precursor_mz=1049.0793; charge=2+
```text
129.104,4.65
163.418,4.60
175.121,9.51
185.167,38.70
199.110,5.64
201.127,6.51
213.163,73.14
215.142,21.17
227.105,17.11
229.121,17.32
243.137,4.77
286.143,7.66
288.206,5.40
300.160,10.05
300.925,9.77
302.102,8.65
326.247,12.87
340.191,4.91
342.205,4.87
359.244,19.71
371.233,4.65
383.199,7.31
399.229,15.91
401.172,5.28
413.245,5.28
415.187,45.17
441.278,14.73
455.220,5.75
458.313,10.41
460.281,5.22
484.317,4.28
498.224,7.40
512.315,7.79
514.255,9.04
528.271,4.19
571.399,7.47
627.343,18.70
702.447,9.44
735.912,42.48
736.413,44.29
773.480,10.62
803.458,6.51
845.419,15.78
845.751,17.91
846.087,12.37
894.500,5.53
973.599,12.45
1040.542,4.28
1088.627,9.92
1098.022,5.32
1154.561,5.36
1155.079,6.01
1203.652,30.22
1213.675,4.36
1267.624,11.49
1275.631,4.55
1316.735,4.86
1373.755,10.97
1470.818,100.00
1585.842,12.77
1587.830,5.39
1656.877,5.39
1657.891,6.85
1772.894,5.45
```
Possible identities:
1. VIIDADPGIDDSLAMLVALR, probability 99%
Elemental formula: C92H157N23O30S | Theoretical neutral mass: 2096.1187 Da | Precursor error: +12.1 ppm | Matched intensity: 75% | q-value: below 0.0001 | Source protein: PreQ1-regulated inosine-uridine nucleoside hydrolase (C122C_1423, A0ABM9V6D7) | Location: 6-25 | Protein's organism: Leuconostoc gasicomitatum | Order not fixed by the main ion series: V1-I2, S12-L13
Annotation:
175.12 y_1
288.21 y_2
359.24 y_3
458.31 y_4
571.40 y_5
702.45 y_6
773.48 y_7
973.60 y_9
1088.63 y_10
1203.65 y_11
1316.74 y_12
1373.76 y_13
1470.82 y_14
735.91 y_14^2
1585.84 y_15
1656.88 y_16
213.16 b_2
326.25 b_3
441.28 b_4
512.32 b_5
627.34 b_6
894.50 b_9
185.17 a_2
484.32 a_5
201.13 int(SL)
229.12 int(ID)
286.14 int(GID)
300.16 int(IDA)
302.10 int(DAD)
342.21 int(IID)
383.20 int(DPGI)
401.17 int(GIDD)
413.25 int(IIDA)
415.19 int(IDAD)
498.22 int(PGIDD)
736.41 y_14^2 13C
1657.89 y_16 13C

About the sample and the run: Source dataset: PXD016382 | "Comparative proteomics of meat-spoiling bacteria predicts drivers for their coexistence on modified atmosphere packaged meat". Sample details: material: bacterial cells; medium: meat simulation medium; time: exponential growth phase. Digestion was done with trypsin. Instrument: Q Exactive HF-X (fragmentation by HCD).